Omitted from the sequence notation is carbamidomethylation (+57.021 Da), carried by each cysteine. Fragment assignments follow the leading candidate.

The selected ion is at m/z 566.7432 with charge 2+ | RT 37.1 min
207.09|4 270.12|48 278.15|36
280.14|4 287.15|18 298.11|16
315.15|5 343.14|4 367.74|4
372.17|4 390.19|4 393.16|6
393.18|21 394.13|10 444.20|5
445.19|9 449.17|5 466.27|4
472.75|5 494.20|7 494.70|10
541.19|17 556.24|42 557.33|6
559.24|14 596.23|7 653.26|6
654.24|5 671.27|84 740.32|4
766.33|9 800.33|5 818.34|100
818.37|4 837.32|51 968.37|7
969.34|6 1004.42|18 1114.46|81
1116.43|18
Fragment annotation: 278.15: y2 | 393.18: y3 | 556.24: y4 | 671.27: y5 | 818.34: y6 | 1004.42: y7 | 315.15: b2 | 740.32: b5 | 653.26: y5-H2O | 654.24: y5-NH3 | 800.33: y6-H2O | 494.20: y7-NH3^2 | 298.11: b2-NH3 | 444.20: b3-H2O | 445.19: b3-NH3 | 559.24: b4-H2O | 837.32: b6-H2O | 968.37: b7-H2O | 969.34: b7-NH3 | 287.15: a2 | 394.13: int DYD | 541.19: int FDYD
Hits:
#1 QWFDYDMK - 99%
Modified residues: none
Elemental formula: C53H69N11O15S
Monoisotopic mass: 1131.4695 Da
Precursor error: +2.0 ppm
Intensity explained: 68%
Cleavages seen: 6 of 7
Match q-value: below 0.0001
Protein's organism: Caulobacter vibrioides
Residues whose order the peaks leave open: M7-K8

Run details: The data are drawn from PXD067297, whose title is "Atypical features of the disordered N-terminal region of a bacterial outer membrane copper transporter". Taxonomy: Caulobacter vibrioides NA1000. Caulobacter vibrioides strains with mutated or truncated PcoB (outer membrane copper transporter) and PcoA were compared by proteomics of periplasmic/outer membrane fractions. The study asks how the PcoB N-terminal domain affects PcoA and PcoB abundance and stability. Recorded for this sample: strain: NA1000; medium: PYE. The proteins underwent trypsin digestion. What were the spectra measured on? timsTOF Pro.